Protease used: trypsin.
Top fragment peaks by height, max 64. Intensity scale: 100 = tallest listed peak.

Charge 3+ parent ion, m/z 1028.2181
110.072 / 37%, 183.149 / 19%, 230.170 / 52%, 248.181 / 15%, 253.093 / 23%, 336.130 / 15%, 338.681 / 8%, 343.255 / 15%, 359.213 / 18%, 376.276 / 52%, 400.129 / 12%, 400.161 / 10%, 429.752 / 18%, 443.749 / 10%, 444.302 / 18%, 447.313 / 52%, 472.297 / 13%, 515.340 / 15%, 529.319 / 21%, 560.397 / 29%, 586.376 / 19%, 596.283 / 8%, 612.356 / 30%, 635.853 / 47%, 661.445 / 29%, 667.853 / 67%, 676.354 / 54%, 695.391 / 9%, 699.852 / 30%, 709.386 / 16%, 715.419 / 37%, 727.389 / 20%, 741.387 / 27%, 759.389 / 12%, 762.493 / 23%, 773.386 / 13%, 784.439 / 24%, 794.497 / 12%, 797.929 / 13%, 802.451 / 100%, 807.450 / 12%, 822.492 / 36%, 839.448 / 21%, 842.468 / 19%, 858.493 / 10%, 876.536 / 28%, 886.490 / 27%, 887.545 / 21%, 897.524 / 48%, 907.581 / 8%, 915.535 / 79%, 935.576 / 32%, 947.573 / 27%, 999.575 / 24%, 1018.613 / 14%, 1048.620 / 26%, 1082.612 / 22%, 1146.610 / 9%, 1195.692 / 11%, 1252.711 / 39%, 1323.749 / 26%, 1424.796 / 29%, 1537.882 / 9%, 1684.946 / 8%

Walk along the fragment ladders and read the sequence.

The precursor m/z of 1028.2181 at charge 3+ translates to a neutral mass of 3081.632 Da.

y series, read from the C-terminus, starting from water plus a proton (19.018):
y1 376.276: +357.258 = K(+229.16)
y2 447.313: +71.037 = A
y3 560.397: +113.084 = L/I
y4 661.445: +101.048 = T
y5 762.493: +101.048 = T
y6 876.536: +114.043 = N
y7 947.573: +71.037 = A
y8 1048.620: +101.047 = T
y9 1195.692: +147.072 = F
y10 1252.711: +57.019 = G
y11 1323.749: +71.038 = A
y12 1424.796: +101.047 = T
y13 1537.882: +113.086 = L/I
y14 1684.946: +147.064 = F
The gap from the last y ion to the whole peptide (MH+) is 1397.69, which corresponds to unidentified residues

b series, N-terminal residue first, counted from a proton (1.007):
b1 359.213: +358.206 = E with the terminal +229.16
b2 472.297: +113.084 = L/I
b3 529.319: +57.022 = G
b4 676.354: +147.035 = M(+15.99)
b6 886.490: +210.136 = a gap (could be L/I + P, in either order)
b7 999.575: +113.085 = L/I
b8 1146.610: +147.035 = M(+15.99)

From b 1146.610, y 1684.946 and the neutral mass: 252.09 = a gap (could be D + H, in either order)

Sequence with mass gaps: (+229.16)-ELGM(+15.99){210.136}LM(+15.99){252.09}FLTAGFTANTTLAK(+229.16). Any L could be I.

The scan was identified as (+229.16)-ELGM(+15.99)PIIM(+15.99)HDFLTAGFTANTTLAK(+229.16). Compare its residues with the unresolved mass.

- PI: calculated 210.137, observed 210.136
- HD: calculated 252.086, observed 252.09
Peptide mass: 3081.628 Da (calculated).

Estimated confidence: 99%
Interpreted peaks: 376.276 -> y1 | 447.313 -> y2 | 560.397 -> y3 | 661.445 -> y4 | 762.493 -> y5 | 876.536 -> y6 | 947.573 -> y7 | 1048.620 -> y8 | 1195.692 -> y9 | 1252.711 -> y10 | 1323.749 -> y11 | 1424.796 -> y12 | 1537.882 -> y13 | 1684.946 -> y14 | 359.213 -> b1 | 472.297 -> b2 | 529.319 -> b3 | 676.354 -> b4 | 886.490 -> b6 | 999.575 -> b7 | 1146.610 -> b8 | 699.852 -> b10²⁺ | 773.386 -> b11²⁺ | 612.356 -> b4-CH4SO | 822.492 -> b6-CH4SO | 935.576 -> b7-CH4SO | 1082.612 -> b8-CH4SO | 444.302 -> a2 | 858.493 -> a6 | 253.093 -> HD internal | 400.129 -> M(+15.99)HD internal | 400.161 -> HDF internal | 110.072 -> immonium H | 230.170 -> cleaved tag